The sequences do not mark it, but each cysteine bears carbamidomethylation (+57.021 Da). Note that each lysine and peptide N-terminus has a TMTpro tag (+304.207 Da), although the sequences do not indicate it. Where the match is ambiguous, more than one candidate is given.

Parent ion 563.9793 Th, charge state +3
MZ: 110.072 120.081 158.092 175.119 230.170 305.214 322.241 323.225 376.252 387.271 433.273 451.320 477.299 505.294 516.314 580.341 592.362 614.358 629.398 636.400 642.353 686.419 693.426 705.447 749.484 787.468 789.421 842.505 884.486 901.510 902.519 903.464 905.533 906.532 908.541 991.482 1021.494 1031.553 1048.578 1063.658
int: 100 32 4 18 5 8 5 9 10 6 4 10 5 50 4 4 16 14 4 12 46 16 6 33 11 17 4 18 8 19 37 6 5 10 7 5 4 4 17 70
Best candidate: AEHFNTGLELVR - 99%
Elemental formula: C69[13C]7H121N19[15N]2O22
Calculated monoisotopic mass: 1688.9171 Da
Matched intensity: 59%
Backbone bonds with an ion: 10 of 11
Protein's organism: Python bivittatus
Neutral mass: 1688.916 Da
Fragment ions:
| m/z | ion |
|---|---|
| 175.119 | y1 |
| 387.271 | y3 |
| 516.314 | y4 |
| 629.398 | y5 |
| 686.419 | y6 |
| 787.468 | y7 |
| 901.510 | y8 |
| 1048.578 | y9 |
| 376.252 | b1 |
| 505.294 | b2 |
| 642.353 | b3 |
| 789.421 | b4 |
| 903.464 | b5 |
| 158.092 | y1-17 |
| 884.486 | y8-17 |
| 1031.553 | y9-17 |
| 477.299 | a2 |
| 614.358 | a3 |
| 110.072 | Imm-H |
| 120.081 | Imm-F |
| 305.214 | intact tag |

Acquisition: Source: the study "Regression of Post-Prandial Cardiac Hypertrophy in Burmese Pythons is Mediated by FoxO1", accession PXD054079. The sample under study is from Python bivittatus. The sample: material: heart ventricle tissue; mixed: pooled feeding timepoints (TMT multiplex). Digest: trypsin. Measurements were performed with Q Exactive HF-X as the instrument. Where isotope peaks gave a fragment's charge, it was converted to its singly charged m/z.